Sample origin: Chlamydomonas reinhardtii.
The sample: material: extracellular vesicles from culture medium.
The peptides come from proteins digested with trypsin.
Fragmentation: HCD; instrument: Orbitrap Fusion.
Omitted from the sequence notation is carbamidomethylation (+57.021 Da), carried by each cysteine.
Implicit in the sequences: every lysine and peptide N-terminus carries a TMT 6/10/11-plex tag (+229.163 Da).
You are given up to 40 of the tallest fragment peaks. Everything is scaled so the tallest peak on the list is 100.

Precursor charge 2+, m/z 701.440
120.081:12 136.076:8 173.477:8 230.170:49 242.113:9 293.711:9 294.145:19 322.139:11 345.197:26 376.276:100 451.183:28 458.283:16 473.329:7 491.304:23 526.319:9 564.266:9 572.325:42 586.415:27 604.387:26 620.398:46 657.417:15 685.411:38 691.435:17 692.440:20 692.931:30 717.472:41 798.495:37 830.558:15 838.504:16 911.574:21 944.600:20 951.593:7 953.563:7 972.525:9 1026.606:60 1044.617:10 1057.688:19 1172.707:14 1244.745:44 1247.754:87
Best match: DLNILLDK
Confidence in the match: near certain
Elemental formula: C58[13C]8H114N12[15N]2O18
Monoisotopic mass: 1400.8645 Da
Explained intensity: 59%
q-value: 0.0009
Source protein: Plastid lipid-associated protein/fibrillin conserved domain-containing protein (CHLRE_12g503350v5, A8IJK0)
Residues: 23-30
Species: Chlamydomonas reinhardtii
Neutral mass: 1400.865 Da
Residues the ladder does not order: none
Ions assigned: 376.276 = y_1 +K; 491.304 = y_2 +D; 604.387 = y_3 +L; 717.472 = y_4 +L; 830.558 = y_5 +I; 944.600 = y_6 +N; 1057.688 = y_7 +L; 345.197 = b_1 +D; 458.283 = b_2 +L; 572.325 = b_3 +N; 685.411 = b_4 +I; 798.495 = b_5 +L; 911.574 = b_6 +L; 1026.606 = b_7 +D; 657.417 = a_4; 692.440 = p-H2O++; 692.931 = p-NH3++; 230.170 = cleaved tag